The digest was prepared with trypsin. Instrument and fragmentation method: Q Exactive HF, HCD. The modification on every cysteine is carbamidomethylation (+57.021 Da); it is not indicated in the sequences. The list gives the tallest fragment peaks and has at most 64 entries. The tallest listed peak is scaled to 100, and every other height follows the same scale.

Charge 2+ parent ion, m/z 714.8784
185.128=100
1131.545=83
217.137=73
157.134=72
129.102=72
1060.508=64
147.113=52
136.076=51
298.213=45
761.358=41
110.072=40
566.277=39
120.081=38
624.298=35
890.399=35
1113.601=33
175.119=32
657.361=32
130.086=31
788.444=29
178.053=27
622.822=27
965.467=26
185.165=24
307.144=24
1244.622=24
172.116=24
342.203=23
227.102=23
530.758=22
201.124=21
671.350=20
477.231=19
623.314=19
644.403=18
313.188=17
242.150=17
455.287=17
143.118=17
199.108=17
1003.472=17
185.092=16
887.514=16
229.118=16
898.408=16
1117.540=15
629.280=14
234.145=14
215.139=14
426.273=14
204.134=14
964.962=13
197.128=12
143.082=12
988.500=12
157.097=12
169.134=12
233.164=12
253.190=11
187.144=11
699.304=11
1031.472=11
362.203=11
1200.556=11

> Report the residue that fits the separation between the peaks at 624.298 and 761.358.
Subtraction gives 137.060, which matches the residue mass of histidine (H) (137.059).

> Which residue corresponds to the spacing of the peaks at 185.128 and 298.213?
The two peaks differ by 113.085; this matches leucine or isoleucine (L/I), residue mass 113.084.

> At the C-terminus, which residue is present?
Lysine (K)

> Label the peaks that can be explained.
y1+ = 147.11, y2+ = 234.15, y3+ = 362.20, y4+ = 477.23, y5+ = 624.30, y6+ = 761.36, y7+ = 890.40, y9+ = 1060.51, y9++ = 530.76, y10+ = 1131.55, y10++ = 566.28, y11+ = 1244.62, y11++ = 622.82, b2+ = 185.13, b3+ = 298.21, b5+ = 426.27, y1-H2O+ = 129.10, y1-NH3+ = 130.09, a2+ = 157.13, internal-IAG = 242.15, imm. H = 110.07, imm. F = 120.08

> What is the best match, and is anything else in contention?
ALIAGIEHFDQSK
P(correct): 99%

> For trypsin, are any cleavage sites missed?
No missed cleavages.

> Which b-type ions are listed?
b2, b3 and b5.